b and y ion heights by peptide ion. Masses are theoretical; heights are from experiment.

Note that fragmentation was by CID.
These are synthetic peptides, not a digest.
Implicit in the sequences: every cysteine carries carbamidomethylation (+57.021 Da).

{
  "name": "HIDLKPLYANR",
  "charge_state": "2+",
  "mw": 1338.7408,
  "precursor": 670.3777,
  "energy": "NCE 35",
  "mz_values": [251.150,289.162,304.182,318.677,360.199,366.177,367.203,409.250,431.251,479.261,487.793,490.782,523.262,526.300,545.306,583.322,601.848,607.356,636.346,704.409,733.399,817.493,861.494,974.578,980.556,1051.594,1089.605,1165.636,1202.689],
  "intensity_values": [211,11,31,1,16,186,31,1,13,249,38,2,29,6,52,6,182,262,19,5,999,16,254,259,17,13,705,15,40],
  "ion": ["b2","y2","b5(2+)","y5(2+)","y3","b3","y6(2+)","b7(2+)","y7(2+)","b4","y8(2+)","b8(2+)","y4","b9(2+)","y9(2+)","b10(2+)","y10(2+)","b5","y5","b6","y6","b7","y7","y8","b8","b9","y9","b10","y10"]
}

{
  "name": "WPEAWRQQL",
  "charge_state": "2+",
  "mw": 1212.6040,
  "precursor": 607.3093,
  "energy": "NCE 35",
  "mz_values": [260.160,284.139,365.703,388.219,401.222,413.182,465.743,477.733,484.219,514.270,541.762,544.320,670.298,730.399,801.437,826.399,930.479,954.458,1027.532,1082.517],
  "intensity_values": [40,130,18,17,23,263,43,130,202,741,999,335,49,401,415,84,330,102,238,74],
  "ion": ["y2","b2","y5(2+)","y3","y6(2+)","b3","y7(2+)","b7(2+)","b4","y8(2+)","b8(2+)","y4","b5","y5","y6","b6","y7","b7","y8","b8"]
}

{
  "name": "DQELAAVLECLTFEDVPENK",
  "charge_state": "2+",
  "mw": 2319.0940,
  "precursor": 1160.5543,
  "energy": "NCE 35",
  "mz_values": [373.135,390.198,486.219,487.251,557.257,586.320,596.298,628.294,676.314,701.346,727.362,740.835,797.377,830.389,840.446,846.911,882.430,917.948,969.489,974.490,977.457,1039.012,1078.505,1129.519,1191.589,1242.604,1343.651,1351.620,1480.662,1490.720,1593.746,1619.762,1692.815,1734.789,1763.852,1833.858,1834.889,1930.910,1947.973],
  "intensity_values": [3,2,12,823,12,60,2,26,4,64,61,4,6,142,52,5,10,5,82,4,155,10,163,71,40,82,106,138,152,86,173,97,50,96,30,999,341,2,6],
  "ion": ["b3","y3","b4","y4","b5","y5","y10(2+)","b6","y11(2+)","y6","b7","y12(2+)","y13(2+)","y7","b8","y14(2+)","y15(2+)","y16(2+)","b9","y17(2+)","y8","y18(2+)","y9","b10","y10","b11","b12","y11","y12","b13","y13","b14","y14","b15","y15","b16","y16","b17","y17"]
}

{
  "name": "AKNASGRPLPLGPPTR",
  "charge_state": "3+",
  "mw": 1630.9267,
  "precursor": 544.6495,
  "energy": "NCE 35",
  "mz_values": [175.119,187.113,193.113,200.139,235.640,264.150,276.167,314.182,343.191,369.219,373.219,385.219,391.717,425.761,448.259,470.272,472.251,474.287,496.785,527.294,529.273,552.338,553.327,580.849,581.838,624.365,630.365,640.378,659.883,678.891,685.374,716.905,729.415,737.430,782.427,850.515,895.511,947.567,992.564,1103.668,1105.648,1162.669,1259.722],
  "intensity_values": [3,2,1,43,2,2,3,14,8,29,6,12,2,3,24,29,15,5,13,79,6,3,10,60,30,106,6,13,228,2,7,999,8,34,1,1,18,8,1,1,1,2,1],
  "ion": ["y1","y3(2+)","b4(2+)","b2","y4(2+)","y5(2+)","y2","b3","b7(2+)","y7(2+)","y3","b4","b8(2+)","y8(2+)","b9(2+)","y4","b5","y9(2+)","b10(2+)","y5","b6","y10(2+)","b11(2+)","y11(2+)","b12(2+)","y12(2+)","b13(2+)","y6","y13(2+)","b14(2+)","b7","y14(2+)","b15(2+)","y7","b8","y8","b9","y9","b10","y10","b11","b12","b13"]
}

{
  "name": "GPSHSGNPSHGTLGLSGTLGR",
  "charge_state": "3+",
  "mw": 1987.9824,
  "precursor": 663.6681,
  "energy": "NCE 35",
  "mz_values": [223.640,232.140,242.114,252.150,262.117,345.224,352.208,367.664,379.172,411.180,437.261,446.272,466.204,479.710,503.294,508.221,516.296,523.226,558.745,584.825,590.326,615.286,628.341,637.269,643.797,676.868,700.339,703.410,733.889,734.322,743.855,760.431,762.400,772.366,805.916,821.354,873.515,874.445,879.432,907.943,917.961,958.413,966.488,974.563,1015.434,1031.584,1116.482,1168.643,1229.566,1255.675,1352.728,1399.671],
  "intensity_values": [2,14,20,3,7,38,14,19,73,27,8,54,209,276,354,205,14,60,411,249,618,502,89,228,407,188,539,231,52,52,384,999,457,71,690,214,343,394,69,26,256,48,1,176,17,474,7,40,8,10,4,2],
  "ion": ["y4(2+)","y2","b3","y5(2+)","b6(2+)","y3","y7(2+)","b8(2+)","b4","b9(2+)","y9(2+)","y4","b5","b10(2+)","y5","b11(2+)","y11(2+)","b6","b12(2+)","y12(2+)","y6","b13(2+)","y13(2+)","b7","b14(2+)","y14(2+)","b15(2+)","y7","y15(2+)","b8","b16(2+)","y8","y16(2+)","b17(2+)","y17(2+)","b9","y9","y18(2+)","b19(2+)","b20(2+)","y19(2+)","b10","y20(2+)","y10","b11","y11","b12","y12","b13","y13","y14","b15"]
}

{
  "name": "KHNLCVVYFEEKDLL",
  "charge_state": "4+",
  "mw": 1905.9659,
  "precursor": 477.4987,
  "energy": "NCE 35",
  "mz_values": [132.102,165.101,218.444,245.186,247.148,251.467,266.161,284.490,309.179,327.163,338.845,360.213,376.697,380.204,387.867,426.231,447.234,488.308,507.763,516.594,528.766,578.300,581.297,617.350,645.819,653.319,710.340,746.393,752.387,764.392,774.387,821.413,831.901,851.456,888.443,889.943,893.461,1014.519,1056.525,1155.593,1161.587],
  "intensity_values": [1,2,1,15,8,6,4,4,24,9,17,8,33,8,52,121,40,92,505,17,309,31,598,325,183,22,36,113,9,1,16,5,999,8,1,1,5,3,1,1,1],
  "ion": ["y1","b4(3+)","b5(3+)","y2","b4(2+)","b6(3+)","b2","b7(3+)","y5(2+)","b5(2+)","b8(3+)","y3","b6(2+)","b3","b9(3+)","b7(2+)","y7(2+)","y4","b8(2+)","b12(3+)","y8(2+)","y9(2+)","b9(2+)","y5","b10(2+)","b5","b11(2+)","y6","b6","y12(2+)","b12(2+)","y13(2+)","b13(2+)","b7","b14(2+)","y14(2+)","y7","b8","y8","y9","b9"]
}

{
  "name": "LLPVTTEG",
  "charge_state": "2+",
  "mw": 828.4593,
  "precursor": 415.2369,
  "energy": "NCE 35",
  "mz_values": [205.082,227.175,306.130,324.228,423.297,506.246,524.344,603.298,625.392,716.383,754.435],
  "intensity_values": [180,585,79,122,43,51,45,999,386,22,57],
  "ion": ["y2","b2","y3","b3","b4","y5","b5","y6","b6","y7","b7"]
}

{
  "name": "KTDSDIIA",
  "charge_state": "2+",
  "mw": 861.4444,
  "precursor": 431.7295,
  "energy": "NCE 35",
  "mz_values": [203.139,230.150,274.122,316.223,330.664,345.177,387.206,518.282,547.236,633.309,660.320,734.357,773.404],
  "intensity_values": [99,5,2,17,22,10,999,5,45,10,686,6,524],
  "ion": ["y2","b2","b5(2+)","y3","b6(2+)","b3","b7(2+)","y5","b5","y6","b6","y7","b7"]
}

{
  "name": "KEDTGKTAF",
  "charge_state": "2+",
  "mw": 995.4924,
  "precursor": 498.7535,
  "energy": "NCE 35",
  "mz_values": [166.086,237.123,258.145,262.147,330.172,338.171,373.172,380.695,416.214,466.266,474.219,523.287,531.241,624.335,659.336,739.362,760.384,831.421,868.405],
  "intensity_values": [272,231,66,36,20,160,403,64,999,254,62,159,205,602,886,754,159,156,954],
  "ion": ["y1","y2","b2","y5(2+)","b6(2+)","y3","b3","b7(2+)","b8(2+)","y4","b4","y5","b5","y6","b6","y7","b7","b8","y8"]
}

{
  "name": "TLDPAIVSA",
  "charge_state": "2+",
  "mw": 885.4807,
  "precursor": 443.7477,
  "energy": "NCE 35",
  "mz_values": [177.087,215.139,276.155,330.166,389.239,427.219,460.277,498.256,557.329,611.340,672.356,710.408,797.440],
  "intensity_values": [481,46,488,92,137,608,13,64,43,999,54,548,229],
  "ion": ["y2","b2","y3","b3","y4","b4","y5","b5","y6","b6","y7","b7","b8"]
}

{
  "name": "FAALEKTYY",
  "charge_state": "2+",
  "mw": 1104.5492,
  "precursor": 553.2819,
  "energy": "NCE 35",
  "mz_values": [182.081,219.113,290.150,345.145,352.169,381.213,403.234,444.229,446.192,462.745,532.277,574.287,660.372,703.330,761.419,816.414,887.451,924.483,958.488],
  "intensity_values": [405,454,390,159,2,17,198,95,42,214,152,186,38,679,202,403,999,865,70],
  "ion": ["y1","b2","b3","y2","y5(2+)","b7(2+)","b4","y7(2+)","y3","b8(2+)","b5","y4","b6","y5","b7","y6","y7","b8","y8"]
}

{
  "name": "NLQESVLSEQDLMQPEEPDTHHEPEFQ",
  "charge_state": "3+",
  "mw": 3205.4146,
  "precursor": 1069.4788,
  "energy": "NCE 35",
  "mz_values": [356.193,423.187,462.204,485.235,512.728,520.240,570.241,572.267,618.768,649.283,671.336,683.289,747.810,784.420,786.342,796.337,871.452,923.401,925.886,982.428,1000.495,1024.448,1128.553,1139.475,1211.047,1236.528,1243.580,1356.664,1365.571,1392.625,1487.705,1494.613,1591.666,1615.763,1712.816,1719.724,1841.859,1850.765,1963.849,1970.901],
  "intensity_values": [18,1,2,24,2,41,1,12,99,10,32,31,3,49,15,999,18,7,140,129,20,25,13,14,2,62,23,34,12,1,72,1,56,179,1,4,7,1,6,22],
  "ion": ["b3","y3","y7(2+)","b4","y8(2+)","y4","y9(2+)","b5","y10(2+)","y5","b6","y11(2+)","y12(2+)","b7","y6","y13(2+)","b8","y7","y15(2+)","y16(2+)","b9","y8","b10","y9","b21(2+)","y10","b11","b12","y11","b24(2+)","b13","y12","y13","b14","b15","y14","b16","y15","y16","b17"]
}

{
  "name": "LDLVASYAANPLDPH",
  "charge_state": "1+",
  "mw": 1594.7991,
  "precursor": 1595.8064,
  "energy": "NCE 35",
  "mz_values": [512.308,578.293,692.336,762.403,763.373,833.440,834.410,904.477,997.474,1018.520,1084.506,1115.573,1155.543,1228.657,1343.684,1367.695,1482.722],
  "intensity_values": [146,595,291,201,570,699,441,728,100,999,56,274,75,50,646,184,65],
  "ion": ["b5","y5","y6","b7","y7","b8","y8","b9","y9","b10","y10","b11","y11","b12","b13","y13","y14"]
}